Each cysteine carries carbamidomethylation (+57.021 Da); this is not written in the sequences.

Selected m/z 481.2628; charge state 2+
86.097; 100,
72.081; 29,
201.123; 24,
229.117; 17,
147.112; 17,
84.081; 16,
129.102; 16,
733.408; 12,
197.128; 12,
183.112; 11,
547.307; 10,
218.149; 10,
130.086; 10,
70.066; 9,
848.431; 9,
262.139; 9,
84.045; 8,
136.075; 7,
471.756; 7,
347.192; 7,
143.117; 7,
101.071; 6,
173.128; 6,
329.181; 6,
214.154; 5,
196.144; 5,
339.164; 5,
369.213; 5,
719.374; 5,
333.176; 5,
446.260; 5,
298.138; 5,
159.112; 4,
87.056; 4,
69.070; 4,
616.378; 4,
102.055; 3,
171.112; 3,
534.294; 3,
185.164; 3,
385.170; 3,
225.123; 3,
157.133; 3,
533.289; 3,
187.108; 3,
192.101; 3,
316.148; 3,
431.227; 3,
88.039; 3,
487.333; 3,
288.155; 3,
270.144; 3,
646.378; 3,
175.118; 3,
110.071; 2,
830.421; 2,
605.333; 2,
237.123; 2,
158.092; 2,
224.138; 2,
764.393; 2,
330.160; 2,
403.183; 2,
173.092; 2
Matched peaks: 147.112 y1 +K, 218.149 y2 +A, 347.192 y3 +E, 446.260 y4 +V, 547.307 y5 +T, 646.378 y6 +V, 733.408 y7 +S, 848.431 y8 +D, 229.117 b2 +ID, 316.148 b3 +S, 129.102 y1-H2O, 130.086 y1-NH3, 329.181 y3-H2O, 830.421 y8-H2O, 298.138 b3-H2O, 201.123 a2, 288.155 a3, 159.112 int SV-CO, 187.108 int SV, 403.183 int DSVT, 72.081 imm(V), 84.045 imm(E-H2O), 84.081 imm(K-NH3), 86.097 imm(L/I), 88.039 imm(D), 102.055 imm(E)
Peptide: IDSVTVEAK (high)
Calculated mass: 960.5128 Da
Explained intensity: 66%
Cleavages seen: 8 of 8
Source protein: Hsp90 co-chaperone Cdc37 (CDC37, P06101)
Location: 149-157
Residues the ladder does not order: none

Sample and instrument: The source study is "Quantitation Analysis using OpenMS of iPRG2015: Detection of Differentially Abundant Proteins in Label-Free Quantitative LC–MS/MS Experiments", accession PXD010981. The sample analysed here came from Saccharomyces cerevisiae. Sample conditions: strain: S288c (ATCC 204508); material: tryptic digest of whole cells with spiked-in protein digests; spike-in mixture: sample 1. The proteins had been digested by trypsin. Instrument and fragmentation method: Q Exactive, HCD.